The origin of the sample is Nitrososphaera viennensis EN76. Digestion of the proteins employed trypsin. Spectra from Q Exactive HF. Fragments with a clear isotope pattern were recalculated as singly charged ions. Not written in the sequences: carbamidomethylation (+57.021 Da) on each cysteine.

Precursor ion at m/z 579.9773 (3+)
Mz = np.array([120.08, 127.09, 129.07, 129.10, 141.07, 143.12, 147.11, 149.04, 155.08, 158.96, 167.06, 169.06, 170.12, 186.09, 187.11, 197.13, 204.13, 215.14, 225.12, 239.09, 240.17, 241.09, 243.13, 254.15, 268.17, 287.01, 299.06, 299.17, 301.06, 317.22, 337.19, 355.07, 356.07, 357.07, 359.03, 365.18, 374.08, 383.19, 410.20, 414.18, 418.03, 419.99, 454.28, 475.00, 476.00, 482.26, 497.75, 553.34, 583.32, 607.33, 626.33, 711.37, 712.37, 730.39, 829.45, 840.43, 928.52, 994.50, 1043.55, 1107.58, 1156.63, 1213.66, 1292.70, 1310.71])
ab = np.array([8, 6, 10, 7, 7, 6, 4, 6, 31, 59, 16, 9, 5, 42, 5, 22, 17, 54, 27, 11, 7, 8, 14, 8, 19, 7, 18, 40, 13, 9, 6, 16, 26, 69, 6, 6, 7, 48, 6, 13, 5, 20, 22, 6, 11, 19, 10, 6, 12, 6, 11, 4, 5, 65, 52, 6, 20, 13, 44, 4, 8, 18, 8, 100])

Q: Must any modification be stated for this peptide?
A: Modifications to report: none.

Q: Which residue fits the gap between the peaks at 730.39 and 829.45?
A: Gap of 99.06 observed, consistent with residue mass 99.07 for valine (V).

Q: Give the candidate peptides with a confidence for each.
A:
- ELGQPGIDVVFEHIGK | 0.99

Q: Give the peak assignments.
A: 120.08 [immonium F] | 127.09 [internal PG-CO] | 129.10 [y1-H2O] | 147.11 [y1] | 155.08 [internal PG] | 186.09 [internal GQ] | 187.11 [y2-NH3] | 204.13 [y2] | 215.14 [a2] | 225.12 [b2-H2O] | 243.13 [b2] | 268.17 [internal PGI] | 299.17 [internal LGQ] | 317.22 [y3] | 383.19 [internal PGID] | 410.20 [b4-H2O] | 414.18 [internal FEH] | 454.28 [y4] | 482.26 [internal PGIDV] | 583.32 [y5] | 607.33 [y11²⁺] | 711.37 [y13-NH3²⁺] | 712.37 [y6-H2O] | 730.39 [y6] | 829.45 [y7] | 928.52 [y8] | 1043.55 [y9] | 1156.63 [y10] | 1213.66 [y11] | 1292.70 [y12-H2O] | 1310.71 [y12]

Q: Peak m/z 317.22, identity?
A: Ion: y3. m/z: 317.22. Corresponds to the last 3 residues (IGK), charge 1+.

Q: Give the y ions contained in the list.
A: y1, y2, y3, y4, y5, y6, y7, y8, y9, y10, y11 and y12.

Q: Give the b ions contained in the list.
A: b2.

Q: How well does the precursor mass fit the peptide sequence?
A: The theoretical m/z is 579.9772, which gives an error of +0.2 ppm.